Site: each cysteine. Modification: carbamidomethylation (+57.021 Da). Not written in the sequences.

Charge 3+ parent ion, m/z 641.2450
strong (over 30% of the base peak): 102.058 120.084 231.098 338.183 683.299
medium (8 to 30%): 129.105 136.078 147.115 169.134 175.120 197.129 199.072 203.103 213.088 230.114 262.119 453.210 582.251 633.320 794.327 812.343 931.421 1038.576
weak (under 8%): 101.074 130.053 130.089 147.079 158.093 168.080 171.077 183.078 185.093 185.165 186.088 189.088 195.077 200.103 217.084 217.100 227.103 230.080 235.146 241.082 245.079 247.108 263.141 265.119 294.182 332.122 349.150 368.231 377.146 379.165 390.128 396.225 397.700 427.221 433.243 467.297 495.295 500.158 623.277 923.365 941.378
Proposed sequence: FNDSEGDDTEETEDYR (very strong, 99%)
PTMs: none
Formula: C77H108N20O38
Monoisotopic mass: 1920.7133 Da
Bond coverage: 9 of 15
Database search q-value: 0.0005
Species: Homo sapiens
Order not fixed by the main ion series: F1-N2, S4-T9
Labelled peaks: y1-NH3 = 158.093; y1 = 175.120; int. SE-CO = 189.088; int. SE-H2O = 199.072; int. TE-CO = 203.103; int. TE-H2O = 213.088; int. SE = 217.084; int. TE = 231.098; int. ED = 245.079; b2 = 262.119; y2 = 338.183; a3 = 349.150; b3 = 377.146; y3 = 453.210; y4 = 582.251; y5 = 683.299; y6-H2O = 794.327; y6 = 812.343; y7 = 941.378

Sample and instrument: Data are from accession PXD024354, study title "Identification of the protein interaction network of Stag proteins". The sample comes from Homo sapiens. The sample: strain: HCT116 RAD21-mAID-mClover OsTIR1; material: chromatin-bound protein immunoprecipitate. Protease: trypsin. Measured on Q Exactive. These are deconvoluted peaks, so an ion of higher charge, the precursor included, can appear at its 1+ m/z.